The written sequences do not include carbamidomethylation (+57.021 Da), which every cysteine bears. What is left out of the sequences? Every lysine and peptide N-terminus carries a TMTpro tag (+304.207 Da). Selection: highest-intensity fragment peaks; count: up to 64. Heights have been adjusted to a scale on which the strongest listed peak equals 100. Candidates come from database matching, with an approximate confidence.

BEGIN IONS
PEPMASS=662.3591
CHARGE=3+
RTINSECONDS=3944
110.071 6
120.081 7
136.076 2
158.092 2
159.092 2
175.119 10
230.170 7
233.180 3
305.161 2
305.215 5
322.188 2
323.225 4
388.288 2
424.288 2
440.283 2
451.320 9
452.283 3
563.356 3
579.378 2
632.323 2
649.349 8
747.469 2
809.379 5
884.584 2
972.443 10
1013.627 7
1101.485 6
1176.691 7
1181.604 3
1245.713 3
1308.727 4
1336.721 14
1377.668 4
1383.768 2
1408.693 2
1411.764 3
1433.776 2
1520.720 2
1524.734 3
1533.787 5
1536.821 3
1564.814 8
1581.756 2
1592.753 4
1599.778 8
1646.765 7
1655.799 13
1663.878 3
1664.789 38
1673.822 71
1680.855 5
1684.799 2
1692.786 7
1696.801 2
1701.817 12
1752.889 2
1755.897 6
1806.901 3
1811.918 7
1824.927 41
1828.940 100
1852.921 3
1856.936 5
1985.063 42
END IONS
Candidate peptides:
- FKEYCPMVFR	very strong
Bond coverage: 9 of 9
Neutral mass: 1984.055 Da
Order not shown by the fragments: none
Fragment assignments: {"immonium F": 120.08, "immonium Y": 136.08, "y1-17": 158.09, "y1": 175.12, "y2-17": 305.16, "cleaved tag": 305.22, "y2": 322.19, "a1": 424.29, "b1": 452.28, "y5-17": 632.32, "y5": 649.35, "y6": 809.38, "b2": 884.58, "y7": 972.44, "b3": 1013.63, "y8": 1101.49, "b4": 1176.69, "a5": 1308.73, "b5": 1336.72, "b6": 1433.78, "y9": 1533.79, "a7": 1536.82, "b7": 1564.81, "b8": 1663.88, "precursor": 1985.06}

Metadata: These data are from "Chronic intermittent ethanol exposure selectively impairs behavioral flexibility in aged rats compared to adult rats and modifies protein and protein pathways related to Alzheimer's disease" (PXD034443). The sample was obtained from Rattus norvegicus. Conditions of this sample: material: hippocampus; time: young adult (8 weeks old at start); tmt mix: ethanol gavage and water gavage rats; fraction: 19. enzyme=trypsin. Instrument for these spectra: Q Exactive HF.